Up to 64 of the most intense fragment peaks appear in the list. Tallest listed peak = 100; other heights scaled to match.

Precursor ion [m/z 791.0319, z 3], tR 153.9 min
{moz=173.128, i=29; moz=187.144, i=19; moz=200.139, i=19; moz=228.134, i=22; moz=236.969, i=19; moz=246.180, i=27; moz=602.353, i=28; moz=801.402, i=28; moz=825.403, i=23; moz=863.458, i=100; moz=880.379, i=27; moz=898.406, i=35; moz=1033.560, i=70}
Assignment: EYKDTNFYC[Methylthio]QGINFINEVK
Estimated probability: 90%
Calculated mass: 2370.0661 Da; Error: +3.3 ppm; Bond coverage: 5 of 18
Peak annotations: 246.180 y2, 602.353 y5, 863.458 y7, 1033.560 y9, 898.406 b7, 880.379 b7-18, 200.139 IN-28 internal, 228.134 IN internal

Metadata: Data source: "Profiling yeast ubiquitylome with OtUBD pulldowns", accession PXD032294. Organism of origin: Saccharomyces cerevisiae. Experimental condition: material: whole cell lysate, affinity pulldown eluate; medium: YPD; time: mid-exponential phase. Proteins were subjected to digestion with trypsin. For these measurements the instrument was Q Exactive.